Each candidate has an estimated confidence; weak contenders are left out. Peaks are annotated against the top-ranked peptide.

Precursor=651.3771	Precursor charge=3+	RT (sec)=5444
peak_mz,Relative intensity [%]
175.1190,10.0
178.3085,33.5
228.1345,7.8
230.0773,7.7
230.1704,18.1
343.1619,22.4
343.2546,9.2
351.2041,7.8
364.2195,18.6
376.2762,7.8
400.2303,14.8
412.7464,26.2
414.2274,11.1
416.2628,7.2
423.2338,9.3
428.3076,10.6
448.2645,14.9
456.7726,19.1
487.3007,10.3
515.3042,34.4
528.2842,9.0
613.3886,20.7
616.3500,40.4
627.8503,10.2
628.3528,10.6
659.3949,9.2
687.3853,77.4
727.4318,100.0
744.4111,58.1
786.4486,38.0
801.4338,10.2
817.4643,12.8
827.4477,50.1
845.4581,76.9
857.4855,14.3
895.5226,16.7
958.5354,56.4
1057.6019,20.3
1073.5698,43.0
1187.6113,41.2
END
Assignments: 175.1190: y_1+ | 230.1704: whole tag | 416.2628: y_3+ | 428.3076: b_2+ | 487.3007: y_4+ | 613.3886: b_4+ | 687.3853: y_6+ | 727.4318: b_5+ | 786.4486: y_7+ | 857.4855: y_8+ | 895.5226: b_7+ | 958.5354: y_9+ | 1057.6019: y_10+
Leading candidate: [+229.1629]-VVGQNPAVTAVAEAIQR (confidence 99%)
Mods: a TMT 6/10/11-plex tag on the N-terminus | Chemical formula: C82[13C]4H147N24[15N]O26 | Monoisotopic mass: 1951.1054 Da | Error: +2.1 ppm | Matched intensity: 39% | Observed mass: 1951.109 Da

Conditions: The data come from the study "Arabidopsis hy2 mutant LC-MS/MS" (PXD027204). Sample organism: Arabidopsis thaliana. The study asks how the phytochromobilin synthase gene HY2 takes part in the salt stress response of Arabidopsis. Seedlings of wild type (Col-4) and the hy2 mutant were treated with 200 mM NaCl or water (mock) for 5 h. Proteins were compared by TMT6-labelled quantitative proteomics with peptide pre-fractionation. Recorded for this sample: strain: Col-4; material: seedlings; genotype: wild type; medium: half-strength Murashige and Skoog, 1% sucrose, agar; fraction: 5. Peptides were generated by digestion with trypsin. How were the spectra acquired? On Orbitrap Fusion Lumos, using HCD.